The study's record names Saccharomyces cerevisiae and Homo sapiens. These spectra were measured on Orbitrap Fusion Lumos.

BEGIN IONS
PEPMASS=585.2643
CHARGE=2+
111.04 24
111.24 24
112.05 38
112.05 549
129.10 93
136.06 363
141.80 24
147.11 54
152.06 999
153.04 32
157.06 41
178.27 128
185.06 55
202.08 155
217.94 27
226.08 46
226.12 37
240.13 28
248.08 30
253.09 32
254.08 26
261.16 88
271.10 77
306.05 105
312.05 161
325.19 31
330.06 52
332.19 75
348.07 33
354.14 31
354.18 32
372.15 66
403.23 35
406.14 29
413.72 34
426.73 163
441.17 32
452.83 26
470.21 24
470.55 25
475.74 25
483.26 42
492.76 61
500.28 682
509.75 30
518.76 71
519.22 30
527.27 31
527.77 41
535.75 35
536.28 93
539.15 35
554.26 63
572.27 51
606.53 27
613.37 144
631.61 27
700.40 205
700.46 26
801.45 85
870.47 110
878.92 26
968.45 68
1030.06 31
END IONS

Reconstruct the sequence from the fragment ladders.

A neutral mass of 1168.514 Da follows from the precursor at m/z 585.2643 with charge 2+.

From the C-terminus, the y series, with water plus one proton (19.018) as its origin:
y1 147.11: +128.09 = K
y2 261.16: +114.05 = N
y3 332.19: +71.03 = A
y4 403.23: +71.04 = A
y5 500.28: +97.05 = P
y6 613.37: +113.09 = L/I
y7 700.40: +87.03 = S
y8 801.45: +101.05 = T
y9 968.45: +167.00 = S(+79.97)
Remaining mass between the last y ion and MH+: 201.07 = a gap, perhaps N + S

Sequence with mass gaps: <gap 201.07>S[+79.9663]TSLPAANK. L = Leu or Ile.

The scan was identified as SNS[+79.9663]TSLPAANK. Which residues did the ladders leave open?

201.07 = SN (calculated 201.075)
Calculated mass 1168.513 Da; observed 1168.514 Da.

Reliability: 99%
Fragment matches:
* 147.11 = y1 +K
* 261.16 = y2 +N
* 332.19 = y3 +A
* 403.23 = y4 +A
* 500.28 = y5 +P
* 613.37 = y6 +L
* 700.40 = y7 +S
* 801.45 = y8 +T
* 968.45 = y9 +S[+79.9663]
* 202.08 = b2 +SN
* 129.10 = y1-H2O
* 483.26 = y5-NH3
* 870.47 = y9-H3PO4
* 492.76 = y10-H3PO4++
* 185.06 = b2-NH3
* 271.10 = b3-H3PO4
* 372.15 = b4-H3PO4
* 539.15 = b5-H2O
* 572.27 = b6-H3PO4
* 536.28 = precursor-H3PO4++
* 240.13 = int PAA
* 354.18 = int PAAN